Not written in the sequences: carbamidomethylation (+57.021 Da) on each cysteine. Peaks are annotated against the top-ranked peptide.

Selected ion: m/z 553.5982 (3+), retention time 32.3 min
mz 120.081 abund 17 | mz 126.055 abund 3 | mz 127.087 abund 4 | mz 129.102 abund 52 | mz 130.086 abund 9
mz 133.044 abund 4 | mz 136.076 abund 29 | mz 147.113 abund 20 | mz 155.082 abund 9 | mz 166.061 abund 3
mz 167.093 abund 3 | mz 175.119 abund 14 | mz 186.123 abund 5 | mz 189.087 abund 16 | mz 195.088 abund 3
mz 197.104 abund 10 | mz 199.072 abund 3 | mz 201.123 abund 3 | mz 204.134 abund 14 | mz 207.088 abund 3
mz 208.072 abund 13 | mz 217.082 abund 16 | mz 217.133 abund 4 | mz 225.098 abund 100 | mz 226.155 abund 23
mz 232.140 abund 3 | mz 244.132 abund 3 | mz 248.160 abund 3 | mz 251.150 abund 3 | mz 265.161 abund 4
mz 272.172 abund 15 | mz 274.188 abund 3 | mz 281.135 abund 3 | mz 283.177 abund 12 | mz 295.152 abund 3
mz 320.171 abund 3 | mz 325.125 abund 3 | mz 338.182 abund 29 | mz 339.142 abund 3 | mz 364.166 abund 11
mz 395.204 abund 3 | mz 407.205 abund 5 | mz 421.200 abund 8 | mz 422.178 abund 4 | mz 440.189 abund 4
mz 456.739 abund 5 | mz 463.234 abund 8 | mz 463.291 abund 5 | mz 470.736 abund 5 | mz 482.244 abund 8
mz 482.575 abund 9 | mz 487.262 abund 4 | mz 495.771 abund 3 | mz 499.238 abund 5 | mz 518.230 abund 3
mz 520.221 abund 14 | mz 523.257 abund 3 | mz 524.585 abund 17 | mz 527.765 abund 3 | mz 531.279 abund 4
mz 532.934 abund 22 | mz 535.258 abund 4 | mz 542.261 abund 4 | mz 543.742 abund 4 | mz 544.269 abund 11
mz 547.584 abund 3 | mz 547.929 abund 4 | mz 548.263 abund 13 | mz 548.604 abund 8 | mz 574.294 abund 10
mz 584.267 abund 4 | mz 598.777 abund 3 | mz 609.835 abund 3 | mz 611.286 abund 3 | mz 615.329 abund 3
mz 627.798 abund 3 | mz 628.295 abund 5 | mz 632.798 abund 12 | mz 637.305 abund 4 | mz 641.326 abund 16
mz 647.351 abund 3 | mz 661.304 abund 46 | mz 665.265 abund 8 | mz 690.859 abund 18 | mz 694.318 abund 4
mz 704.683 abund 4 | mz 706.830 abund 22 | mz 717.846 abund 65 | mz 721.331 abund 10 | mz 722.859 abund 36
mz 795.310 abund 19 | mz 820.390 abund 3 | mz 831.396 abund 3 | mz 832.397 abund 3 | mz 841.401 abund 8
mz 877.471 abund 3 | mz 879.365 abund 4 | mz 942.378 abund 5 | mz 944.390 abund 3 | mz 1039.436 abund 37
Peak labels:
  120.081 imm. F
  127.087 internal GP-CO
  129.102 y1-H2O
  130.086 y1-NH3
  133.044 imm. C(cam)
  147.113 y1
  155.082 internal GP
  186.123 y2-H2O
  197.104 a2
  204.134 y2
  207.088 b2-H2O
  225.098 b2
  226.155 internal PK
  251.150 internal HL
  283.177 internal GPK
  320.171 b3-H2O
  338.182 b3
  364.166 y3
  395.204 b4
  463.234 y4
  520.221 y9²⁺
  524.585 y14³⁺
  584.267 y10²⁺
  598.777 b11²⁺
  632.798 y11²⁺
  661.304 y12²⁺
  717.846 y13²⁺
  795.310 y7
  942.378 y8
  1039.436 y9
Sequence: SHLGPKPFGCDVCGK
How sure: 99%
Mass error: +1.4 ppm
Protein: Zinc finger protein 48 (ZNF48, Q96MX3)
Residues: 296-310
Taxon: Homo sapiens
Order not shown by the fragments: G9-D11

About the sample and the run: The sample was obtained from Homo sapiens. Experimental condition: strain: U2OS; treatment: untreated; time: 0 h; extract: His10-SUMO-2 conjugate purification (denaturing). The protease here was trypsin. Dissociation method: HCD.